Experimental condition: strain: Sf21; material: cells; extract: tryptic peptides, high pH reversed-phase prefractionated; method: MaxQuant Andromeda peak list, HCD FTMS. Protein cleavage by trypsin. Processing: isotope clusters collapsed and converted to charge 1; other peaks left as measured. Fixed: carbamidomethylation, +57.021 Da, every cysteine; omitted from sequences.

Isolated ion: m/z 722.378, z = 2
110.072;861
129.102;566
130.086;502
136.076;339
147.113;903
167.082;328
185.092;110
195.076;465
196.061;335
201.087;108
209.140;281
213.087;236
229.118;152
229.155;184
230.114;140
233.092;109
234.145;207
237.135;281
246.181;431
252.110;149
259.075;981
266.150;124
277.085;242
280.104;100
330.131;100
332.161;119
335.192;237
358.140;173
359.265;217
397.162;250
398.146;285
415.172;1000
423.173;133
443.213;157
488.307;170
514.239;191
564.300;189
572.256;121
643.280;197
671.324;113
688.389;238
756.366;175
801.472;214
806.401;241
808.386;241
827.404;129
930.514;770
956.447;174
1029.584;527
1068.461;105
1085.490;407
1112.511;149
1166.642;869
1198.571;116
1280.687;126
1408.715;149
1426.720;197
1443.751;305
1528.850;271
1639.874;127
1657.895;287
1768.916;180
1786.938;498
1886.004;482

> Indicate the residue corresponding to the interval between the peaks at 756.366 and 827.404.
The spacing of 71.038 matches alanine (A), whose residue mass is 71.037.

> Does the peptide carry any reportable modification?
The answer is no.

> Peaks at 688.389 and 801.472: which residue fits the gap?
The separation is 113.083, consistent with leucine or isoleucine (L/I) at residue mass 113.084.

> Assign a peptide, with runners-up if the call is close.
YNHVEIAEELVK, very strong

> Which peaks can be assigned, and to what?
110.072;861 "imm. H"
129.102;566 "y1-H2O"
130.086;502 "y1-NH3"
136.076;339 "imm. Y"
147.113;903 "y1"
167.082;328 "?"
185.092;110 "?"
195.076;465 "?"
196.061;335 "?"
201.087;108 "AE internal"
209.140;281 "HV-CO internal"
213.087;236 "?"
229.118;152 "VE internal"
229.155;184 "y2-NH3"
230.114;140 "?"
233.092;109 "?"
234.145;207 "?"
237.135;281 "HV internal"
246.181;431 "y2"
252.110;149 "NH internal"
259.075;981 "?"
266.150;124 "?"
277.085;242 "?"
280.104;100 "?"
330.131;100 "AEE internal"
332.161;119 "?"
335.192;237 "?"
358.140;173 "?"
359.265;217 "y3"
397.162;250 "b3-H2O"
398.146;285 "b3-NH3"
415.172;1000 "b3"
423.173;133 "?"
443.213;157 "EIAE internal"
488.307;170 "y4"
514.239;191 "b4"
564.300;189 "?"
572.256;121 "?"
643.280;197 "b5"
671.324;113 "?"
688.389;238 "y6"
756.366;175 "b6"
801.472;214 "y7"
806.401;241 "?"
808.386;241 "?"
827.404;129 "b7"
930.514;770 "y8"
956.447;174 "b8"
1029.584;527 "y9"
1068.461;105 "b9-NH3"
1085.490;407 "b9"
1112.511;149 "?"
1166.642;869 "y10"
1198.571;116 "b10"
1280.687;126 "y11"
1408.715;149 "?"
1426.720;197 "?"
1443.751;305 "precursor"
1528.850;271 "?"
1639.874;127 "?"
1657.895;287 "?"
1768.916;180 "?"
1786.938;498 "?"
1886.004;482 "?"

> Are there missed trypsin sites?
No missed cleavages.